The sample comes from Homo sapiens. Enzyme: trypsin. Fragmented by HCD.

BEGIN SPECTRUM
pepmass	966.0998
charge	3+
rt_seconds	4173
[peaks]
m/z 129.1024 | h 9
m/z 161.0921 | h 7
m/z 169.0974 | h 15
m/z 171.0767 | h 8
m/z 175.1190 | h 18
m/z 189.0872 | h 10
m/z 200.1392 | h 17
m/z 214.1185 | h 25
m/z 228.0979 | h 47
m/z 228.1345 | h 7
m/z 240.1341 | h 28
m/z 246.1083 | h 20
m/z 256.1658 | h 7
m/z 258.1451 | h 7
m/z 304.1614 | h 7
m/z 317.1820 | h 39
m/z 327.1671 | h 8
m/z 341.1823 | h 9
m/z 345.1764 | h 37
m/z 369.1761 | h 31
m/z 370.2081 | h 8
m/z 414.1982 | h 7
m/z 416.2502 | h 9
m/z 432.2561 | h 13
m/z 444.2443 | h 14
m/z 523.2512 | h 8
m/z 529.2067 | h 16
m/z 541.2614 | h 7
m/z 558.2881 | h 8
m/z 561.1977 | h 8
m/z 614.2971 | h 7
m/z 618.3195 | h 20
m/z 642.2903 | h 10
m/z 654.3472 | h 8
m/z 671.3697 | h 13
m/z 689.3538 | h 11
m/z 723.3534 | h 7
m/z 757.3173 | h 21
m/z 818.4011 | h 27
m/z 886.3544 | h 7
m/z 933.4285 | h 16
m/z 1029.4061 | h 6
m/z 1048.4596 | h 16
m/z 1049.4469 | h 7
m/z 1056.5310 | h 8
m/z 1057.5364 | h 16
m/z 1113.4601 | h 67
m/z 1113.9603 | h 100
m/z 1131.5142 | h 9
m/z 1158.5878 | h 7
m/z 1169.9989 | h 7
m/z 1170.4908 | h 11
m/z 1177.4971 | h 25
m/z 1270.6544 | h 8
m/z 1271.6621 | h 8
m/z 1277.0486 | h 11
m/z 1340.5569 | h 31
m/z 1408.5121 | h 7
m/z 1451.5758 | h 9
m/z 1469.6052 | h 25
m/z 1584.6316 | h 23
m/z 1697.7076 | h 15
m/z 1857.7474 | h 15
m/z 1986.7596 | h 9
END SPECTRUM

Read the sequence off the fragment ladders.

Precursor at m/z 966.0998 and 3+, hence neutral mass 2895.278 Da.

y series, read from the C-terminus, starting from water plus a proton (19.018):
y1 175.1190: +156.1012 = R
y2 304.1614: +129.0424 = E
y3 432.2561: +128.0947 = K
y? 618.3195: +186.0634 = possibly W, or A + D, or E + G (order not shown)
y? 689.3538: +71.0343 = A
y? 818.4011: +129.0473 = E
y? 933.4285: +115.0274 = D
y? 1048.4596: +115.0311 = D
y? 1177.4971: +129.0375 = E
y? 1340.5569: +163.0598 = Y
y? 1469.6052: +129.0483 = E
y? 1584.6316: +115.0264 = D
y? 1697.7076: +113.0760 = L/I
y? 1857.7474: +160.0398 = C(+57.02)
Spacing between the final y ion and MH+: 1038.54 = a gap (residues unknown)

b-ion ladder, read starting at the N-terminus, from a single proton (1.007):
b2 189.0872: +188.0799 = possibly G + M, or S + T (order not shown)
b3 246.1083: +57.0211 = G
b4 345.1764: +99.0681 = V
b5 444.2443: +99.0679 = V
b6 558.2881: +114.0438 = N
b7 671.3697: +113.0816 = L/I

b 671.3697 plus y 1857.7474 differs from the neutral mass plus two protons by 368.18 = a gap (residues unknown)

What the steps support is <188.0799>GVVNL<368.18>C[Carbamidomethyl]LDEYEDDEA<186.0634>KER; they leave the rest open. L = Leu or Ile.

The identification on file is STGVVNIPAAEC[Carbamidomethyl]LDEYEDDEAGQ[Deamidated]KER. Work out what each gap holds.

- ST: calculated 188.080, observed 188.0799
- PAAE: calculated 368.170, observed 368.18
- GQ[Deamidated]: calculated 186.064, observed 186.0634
The whole peptide comes to 2895.272 Da, against 2895.278 measured.

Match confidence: 99%
Peak identities: 161.0921 -> a2, 169.0974 -> int(PA), 171.0767 -> b2-H2O, 175.1190 -> y1, 189.0872 -> b2, 200.1392 -> int(NI-CO), 214.1185 -> int(VN), 228.0979 -> b3-H2O, 228.1345 -> int(NI), 240.1341 -> int(PAA), 246.1083 -> b3, 256.1658 -> int(GVV), 258.1451 -> int(Q[Deamidated]K), 304.1614 -> y2, 317.1820 -> a4, 327.1671 -> b4-H2O, 345.1764 -> b4, 369.1761 -> int(PAAE), 370.2081 -> int(GVVN), 416.2502 -> a5, 432.2561 -> y3, 444.2443 -> b5, 529.2067 -> int(PAAEC[Carbamidomethyl]), 541.2614 -> b6-NH3, 558.2881 -> b6, 618.3195 -> y5, 642.2903 -> int(PAAEC[Carbamidomethyl]L), 654.3472 -> b7-NH3, 671.3697 -> b7, 689.3538 -> y6, 818.4011 -> y7, 933.4285 -> y8, 1029.4061 -> y17²⁺, 1048.4596 -> y9, 1113.4601 -> y19²⁺, 1113.9603 -> y19²⁺ iso1, 1169.9989 -> y20²⁺, 1170.4908 -> y20²⁺ iso1, 1177.4971 -> y10, 1340.5569 -> y11, 1451.5758 -> y12-H2O, 1469.6052 -> y12, 1584.6316 -> y13, 1697.7076 -> y14, 1857.7474 -> y15